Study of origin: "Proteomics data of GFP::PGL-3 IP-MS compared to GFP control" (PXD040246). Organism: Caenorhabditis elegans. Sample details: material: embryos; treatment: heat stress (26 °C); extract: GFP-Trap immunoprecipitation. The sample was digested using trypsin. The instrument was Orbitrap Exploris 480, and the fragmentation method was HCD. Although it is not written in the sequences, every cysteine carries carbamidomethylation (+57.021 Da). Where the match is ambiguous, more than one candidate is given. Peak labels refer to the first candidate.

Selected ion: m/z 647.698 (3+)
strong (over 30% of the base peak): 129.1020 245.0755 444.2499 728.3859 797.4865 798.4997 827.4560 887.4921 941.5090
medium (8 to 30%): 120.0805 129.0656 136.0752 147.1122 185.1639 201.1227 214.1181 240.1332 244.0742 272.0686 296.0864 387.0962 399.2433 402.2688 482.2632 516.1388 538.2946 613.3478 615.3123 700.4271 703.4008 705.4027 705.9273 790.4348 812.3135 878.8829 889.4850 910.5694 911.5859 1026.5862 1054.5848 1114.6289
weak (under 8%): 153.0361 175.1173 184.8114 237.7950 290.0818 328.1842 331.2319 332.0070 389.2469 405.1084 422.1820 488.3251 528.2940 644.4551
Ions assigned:
175.1173  y1
389.2469  y3
444.2499  y8++
488.3251  y4
615.3123  b5
703.4008  y6
705.4027  y13-H2O++
728.3859  b6
790.4348  y7
827.4560  b7
887.4921  y8
941.5090  b8
1026.5862  a9
1054.5848  b9
1114.6289  y10
ID: DRLETIVNLPSSQVLTR
Estimated confidence: 0.99
Mods: none | Monoisotopic mass: 1940.0691 Da | Bond coverage: 10 of 16 | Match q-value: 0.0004 | Residues whose order the peaks leave open: D1-T5, S12-Q13, L15-T16